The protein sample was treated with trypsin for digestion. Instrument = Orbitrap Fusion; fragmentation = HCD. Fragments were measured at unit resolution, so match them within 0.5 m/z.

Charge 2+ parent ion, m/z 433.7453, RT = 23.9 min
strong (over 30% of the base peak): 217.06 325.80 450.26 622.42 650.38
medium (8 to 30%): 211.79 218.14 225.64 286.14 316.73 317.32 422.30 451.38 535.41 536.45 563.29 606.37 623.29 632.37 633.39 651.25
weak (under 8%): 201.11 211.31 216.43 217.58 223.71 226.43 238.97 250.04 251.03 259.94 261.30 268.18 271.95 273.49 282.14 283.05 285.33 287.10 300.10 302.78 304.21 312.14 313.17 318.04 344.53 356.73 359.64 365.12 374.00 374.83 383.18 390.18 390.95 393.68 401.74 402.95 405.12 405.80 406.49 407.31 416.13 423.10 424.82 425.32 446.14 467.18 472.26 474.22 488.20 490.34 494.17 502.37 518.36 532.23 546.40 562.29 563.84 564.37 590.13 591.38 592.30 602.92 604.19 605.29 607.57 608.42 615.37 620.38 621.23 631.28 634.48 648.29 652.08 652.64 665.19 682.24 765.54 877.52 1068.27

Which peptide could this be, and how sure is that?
{"RGVHLSPT": "95%"}

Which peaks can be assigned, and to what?
217.06  y_2
450.26  b_4
325.80  b_6^2+
650.38  b_6
535.41  a_5
632.37  b_6-18
451.38  b_4 iso1
651.25  b_6 iso1
225.64  b_4^2+
563.29  b_5
422.30  a_4
286.14  y_3-18
313.17  b_3
304.21  y_3
546.40  b_5-17
424.82  precursor-18^2+

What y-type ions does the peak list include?
y2 and y3.

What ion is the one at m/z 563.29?
Assignment for m/z 563.29: b_5, i.e. the first 5 residues (RGVHL), charge 1+.

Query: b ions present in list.
b3, b4, b5 and b6.